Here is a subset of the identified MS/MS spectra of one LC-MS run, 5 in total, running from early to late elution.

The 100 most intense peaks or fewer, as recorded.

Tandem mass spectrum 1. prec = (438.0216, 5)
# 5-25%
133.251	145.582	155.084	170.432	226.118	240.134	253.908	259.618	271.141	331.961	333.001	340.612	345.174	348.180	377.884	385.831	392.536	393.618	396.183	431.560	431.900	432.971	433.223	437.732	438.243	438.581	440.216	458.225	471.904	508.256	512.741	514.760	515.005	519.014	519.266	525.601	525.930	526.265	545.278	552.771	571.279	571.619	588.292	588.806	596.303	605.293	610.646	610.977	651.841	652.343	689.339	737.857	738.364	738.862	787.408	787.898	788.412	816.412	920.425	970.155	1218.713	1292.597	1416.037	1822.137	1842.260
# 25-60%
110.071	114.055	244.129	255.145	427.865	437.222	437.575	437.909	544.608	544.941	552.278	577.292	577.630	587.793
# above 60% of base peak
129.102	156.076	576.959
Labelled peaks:
- 110.071: H immonium
- 114.055: b1
- 156.076: y1
- 244.129: internal-DK
- 255.145: y2
- 345.174: internal-DKT
- 440.216: b4-18
- 458.225: b4
- 525.601: y15^3
- 544.608: y16^3
- 544.941: y16^3+i
- 545.278: y16^3+2i
- 552.278: y10^2
- 576.959: y17^3
- 577.292: y17^3+i
- 577.630: y17^3+2i
- 587.793: y11^2
- 588.292: y11^2+i
- 610.646: y18^3
- 610.977: y18^3+i
- 651.841: y12^2
- 652.343: y12^2+i
- 787.898: y15^2
- 816.412: y16^2
Candidate: [Acetyl]-ADKTPGGSQKASSKTRSSDVH - 0.99

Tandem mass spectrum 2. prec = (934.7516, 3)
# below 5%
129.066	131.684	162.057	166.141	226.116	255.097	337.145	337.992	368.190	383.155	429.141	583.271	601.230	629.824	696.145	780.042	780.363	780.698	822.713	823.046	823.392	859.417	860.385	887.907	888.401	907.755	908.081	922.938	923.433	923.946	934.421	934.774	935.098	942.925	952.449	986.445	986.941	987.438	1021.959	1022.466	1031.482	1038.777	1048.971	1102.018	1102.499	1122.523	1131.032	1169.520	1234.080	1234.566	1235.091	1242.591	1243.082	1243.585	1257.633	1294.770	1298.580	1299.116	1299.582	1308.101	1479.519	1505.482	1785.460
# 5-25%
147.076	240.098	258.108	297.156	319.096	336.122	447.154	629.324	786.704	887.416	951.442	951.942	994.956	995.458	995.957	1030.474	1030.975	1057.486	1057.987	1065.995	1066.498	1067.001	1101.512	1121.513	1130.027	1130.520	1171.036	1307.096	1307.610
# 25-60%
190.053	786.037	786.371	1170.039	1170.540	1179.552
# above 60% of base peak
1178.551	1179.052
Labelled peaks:
- 129.066: internal-GA
- 162.057: a1
- 190.053: b1
- 240.098: internal-EQ-18
- 255.097: b2-64
- 258.108: internal-EQ
- 297.156: internal-PGAA
- 319.096: b2
- 368.190: internal-PGAAA
- 383.155: b3-64
- 429.141: b3-18
- 447.154: b3
- 601.230: b5
- 629.324: y13^2
- 629.824: y13^2+i
- 786.037: y27^3
- 786.371: y27^3+i
- 786.704: y27^3+2i
- 887.416: y19^2
- 922.938: y20^2
- 923.433: y20^2+i
- 942.925: y21-17^2
- 951.442: y21^2
- 951.942: y21^2+i
- 952.449: y21^2+2i
- 986.445: y22-17^2
- 986.941: y22-17^2+i
- 987.438: y22-17^2+2i
- 994.956: y22^2
- 995.458: y22^2+i
- 995.957: y22^2+2i
- 1021.959: y23-17^2
- 1022.466: y23-17^2+i
- 1030.474: y23^2
- 1030.975: y23^2+i
- 1031.482: y23^2+2i
- 1057.486: y24-17^2
- 1057.987: y24-17^2+i
- 1065.995: y24^2
- 1066.498: y24^2+i
- 1067.001: y24^2+2i
- 1101.512: y25^2
- 1102.018: y25^2+i
- 1121.513: y26-17^2
- 1130.027: y26^2
- 1130.520: y26^2+i
- 1131.032: y26^2+2i
- 1170.039: y27-17^2
- 1170.540: y27-17^2+i
- 1171.036: y27-17^2+2i
- 1178.551: y27^2
- 1179.052: y27^2+i
- 1179.552: y27^2+2i
- 1234.080: y28-17^2
- 1242.591: y28^2
- 1243.082: y28^2+i
- 1243.585: y28^2+2i
- 1257.633: y13
- 1298.580: b28-17^2
- 1307.096: b28^2
Candidate: [Acetyl]-M[Oxidation]EQPGAAASGAGGGSEEPGGGRSNKRSAGN - 0.90

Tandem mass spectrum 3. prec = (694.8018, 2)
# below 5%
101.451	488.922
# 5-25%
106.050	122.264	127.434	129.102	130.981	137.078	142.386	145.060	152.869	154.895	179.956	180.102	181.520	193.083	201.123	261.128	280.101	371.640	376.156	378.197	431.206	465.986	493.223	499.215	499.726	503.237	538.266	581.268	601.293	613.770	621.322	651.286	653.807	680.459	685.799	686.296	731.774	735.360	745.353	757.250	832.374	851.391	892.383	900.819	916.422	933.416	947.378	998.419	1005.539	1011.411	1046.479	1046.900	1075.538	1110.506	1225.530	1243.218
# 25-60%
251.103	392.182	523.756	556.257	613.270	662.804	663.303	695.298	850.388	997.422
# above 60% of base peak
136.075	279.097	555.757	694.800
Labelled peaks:
- 106.050: y1
- 136.075: Y immonium
- 137.078: Y immonium+i
- 145.060: internal-GS
- 193.083: y2
- 251.103: a2
- 261.128: internal-LM[Oxidation]
- 279.097: b2
- 280.101: b2+i
- 376.156: internal-DLM[Oxidation]
- 378.197: y4
- 392.182: b3
- 493.223: y5
- 499.215: y9^2
- 523.756: y10-64^2
- 555.757: y10^2
- 556.257: y10^2+i
- 581.268: y11-64^2
- 613.270: y11^2
- 613.770: y11^2+i
- 621.322: y6
- 662.804: parent-64^2
- 663.303: parent-64^2+i
- 685.799: parent-18^2
- 686.296: parent-18^2+i
- 694.800: parent^2
- 695.298: parent^2+i
- 735.360: y7
- 832.374: y8-18
- 850.388: y8
- 851.391: y8+i
- 997.422: y9
- 998.419: y9+i
- 1011.411: b8
- 1110.506: y10
- 1225.530: y11
Candidate: YDLM[Oxidation]DNKDKGSS - 0.99

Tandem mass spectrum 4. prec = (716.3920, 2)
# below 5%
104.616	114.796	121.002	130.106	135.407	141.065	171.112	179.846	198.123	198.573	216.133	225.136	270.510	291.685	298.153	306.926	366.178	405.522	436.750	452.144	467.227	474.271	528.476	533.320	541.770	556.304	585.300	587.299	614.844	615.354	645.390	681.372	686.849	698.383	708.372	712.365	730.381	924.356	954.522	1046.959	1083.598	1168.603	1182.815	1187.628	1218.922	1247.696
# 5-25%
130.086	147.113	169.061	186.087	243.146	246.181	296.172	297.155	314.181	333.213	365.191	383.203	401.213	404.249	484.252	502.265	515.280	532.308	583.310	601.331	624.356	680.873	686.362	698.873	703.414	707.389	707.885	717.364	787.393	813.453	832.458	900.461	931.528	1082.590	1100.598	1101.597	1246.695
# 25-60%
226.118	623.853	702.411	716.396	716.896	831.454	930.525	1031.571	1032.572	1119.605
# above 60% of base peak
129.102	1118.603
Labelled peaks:
- 129.102: y1-18
- 130.086: y1-17
- 130.106: y1-18+i
- 147.113: y1
- 169.061: b2-17
- 171.112: internal-GI
- 186.087: b2
- 198.123: internal-KS-18
- 216.133: internal-KS
- 243.146: internal-NK
- 246.181: y2
- 296.172: b3-18
- 297.155: b3-17
- 314.181: b3
- 333.213: y3
- 383.203: b4-18
- 401.213: b4
- 404.249: y4
- 484.252: b5-18
- 502.265: b5
- 515.280: y5-17
- 532.308: y5
- 601.331: b6
- 614.844: y12-18^2
- 623.853: y12^2
- 624.356: y12^2+i
- 645.390: y6
- 680.873: y13^2
- 681.372: y13^2+i
- 702.411: y7
- 703.414: y7+i
- 707.389: parent-18^2
- 707.885: parent-17^2
- 712.365: b7-18
- 716.396: parent^2
- 716.896: parent^2+i
- 787.393: b8
- 831.454: y8
- 832.458: y8+i
- 930.525: y9
- 931.528: y9+i
- 1031.571: y10
- 1032.572: y10+i
- 1100.598: y11-18
- 1101.597: y11-18+i
- 1118.603: y11
- 1119.605: y11+i
- 1168.603: b12-18
- 1246.695: y12
- 1247.696: y12+i
Candidate: ANKSTVEGIQASVK - 0.99

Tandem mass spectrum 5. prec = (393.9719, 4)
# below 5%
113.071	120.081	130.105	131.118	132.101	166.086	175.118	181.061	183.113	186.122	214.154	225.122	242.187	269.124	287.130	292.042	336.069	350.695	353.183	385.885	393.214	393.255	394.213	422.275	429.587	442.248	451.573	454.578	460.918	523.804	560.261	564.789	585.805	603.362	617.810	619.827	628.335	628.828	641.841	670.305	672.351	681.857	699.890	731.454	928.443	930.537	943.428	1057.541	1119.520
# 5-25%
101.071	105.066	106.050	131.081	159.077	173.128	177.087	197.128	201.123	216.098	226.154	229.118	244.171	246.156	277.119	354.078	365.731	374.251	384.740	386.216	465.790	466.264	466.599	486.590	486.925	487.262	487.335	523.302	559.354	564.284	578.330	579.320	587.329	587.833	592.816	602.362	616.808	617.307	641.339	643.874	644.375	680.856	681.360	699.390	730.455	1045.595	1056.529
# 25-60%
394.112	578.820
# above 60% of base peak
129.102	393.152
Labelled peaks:
- 101.071: Q immonium
- 131.081: a2
- 159.077: b2
- 175.118: y1
- 244.171: y4^2
- 246.156: y2
- 269.124: b3-18
- 365.731: y6^2
- 374.251: y3
- 422.275: y7^2
- 429.587: y11^3
- 465.790: y8^2
- 487.335: y4
- 523.302: y9^2
- 523.804: y9^2+i
- 578.330: y10-18^2
- 578.820: y10-17^2
- 579.320: y10-17^2+i
- 587.329: y10^2
- 587.833: y10^2+i
- 602.362: y5
- 603.362: y5+i
- 643.874: y11^2
- 644.375: y11^2+i
- 699.390: y12-17^2
- 699.890: y12-17^2+i
- 730.455: y6
- 731.454: y6+i
- 1045.595: y9
Candidate: ASQLQDSLKDLKAR - 0.99

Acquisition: In terms of species, the sample is from Homo sapiens. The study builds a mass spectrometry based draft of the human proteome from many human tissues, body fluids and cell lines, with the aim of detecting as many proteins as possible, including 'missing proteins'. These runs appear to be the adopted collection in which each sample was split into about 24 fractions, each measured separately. The technique used to fragment the peptides was HCD.